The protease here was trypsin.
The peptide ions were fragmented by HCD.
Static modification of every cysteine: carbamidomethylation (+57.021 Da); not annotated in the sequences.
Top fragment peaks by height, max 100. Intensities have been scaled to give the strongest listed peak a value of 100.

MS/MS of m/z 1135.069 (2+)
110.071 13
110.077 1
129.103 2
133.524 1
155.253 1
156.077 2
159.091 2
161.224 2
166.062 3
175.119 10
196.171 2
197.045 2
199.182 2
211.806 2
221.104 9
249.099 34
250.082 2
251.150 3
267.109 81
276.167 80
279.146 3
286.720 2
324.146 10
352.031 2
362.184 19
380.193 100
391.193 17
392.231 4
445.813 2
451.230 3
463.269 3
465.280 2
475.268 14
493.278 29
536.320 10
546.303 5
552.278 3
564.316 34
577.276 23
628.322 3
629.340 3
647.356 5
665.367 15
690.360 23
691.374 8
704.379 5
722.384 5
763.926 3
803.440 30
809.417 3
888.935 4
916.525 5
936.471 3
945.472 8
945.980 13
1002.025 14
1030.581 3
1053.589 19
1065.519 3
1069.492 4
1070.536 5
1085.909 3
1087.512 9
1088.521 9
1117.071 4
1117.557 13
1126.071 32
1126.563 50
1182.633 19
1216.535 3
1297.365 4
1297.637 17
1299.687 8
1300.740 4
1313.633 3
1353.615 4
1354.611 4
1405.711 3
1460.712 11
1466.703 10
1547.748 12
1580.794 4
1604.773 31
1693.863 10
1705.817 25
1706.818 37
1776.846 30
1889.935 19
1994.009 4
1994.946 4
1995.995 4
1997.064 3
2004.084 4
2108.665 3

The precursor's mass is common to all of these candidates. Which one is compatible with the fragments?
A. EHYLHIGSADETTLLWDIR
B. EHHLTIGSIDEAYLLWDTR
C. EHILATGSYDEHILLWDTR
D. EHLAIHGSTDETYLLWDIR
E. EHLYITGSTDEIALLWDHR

EHILATGSYDEHILLWDTR, choice C. Count of matched b and y ions: 6 for A, 11 for B, 31 for C, 10 for D and 7 for E.

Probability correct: 99%
Fragment annotation: 110.071 [imm H] | 159.091 [imm W] | 175.119 [y1] | 249.099 [b2-H2O] | 251.150 [int(HI)] | 267.109 [b2] | 276.167 [y2] | 362.184 [b3-H2O] | 380.193 [b3] | 391.193 [y3] | 465.280 [a4] | 475.268 [b4-H2O] | 493.278 [b4] | 536.320 [a5] | 546.303 [b5-H2O] | 564.316 [b5] | 577.276 [y4] | 647.356 [b6-H2O] | 665.367 [b6] | 690.360 [y5] | 704.379 [b7-H2O] | 722.384 [b7] | 803.440 [y6] | 809.417 [b8] | 888.935 [y15^2] | 916.525 [y7] | 936.471 [y16-H2O^2] | 945.472 [y16^2] | 945.980 [y16^2 13C] | 1002.025 [y17^2] | 1053.589 [y8] | 1069.492 [b10-H2O] | 1070.536 [y18^2] | 1087.512 [b10] | 1088.521 [b10 13C] | 1126.071 [precursor-H2O^2] | 1126.563 [precursor-NH3^2] | 1182.633 [y9] | 1216.535 [b11] | 1297.637 [y10] | 1353.615 [b12] | 1354.611 [b12 13C] | 1460.712 [y11] | 1466.703 [b13] | 1547.748 [y12] | 1604.773 [y13] | 1705.817 [y14] | 1706.818 [y14 13C] | 1776.846 [y15] | 1889.935 [y16]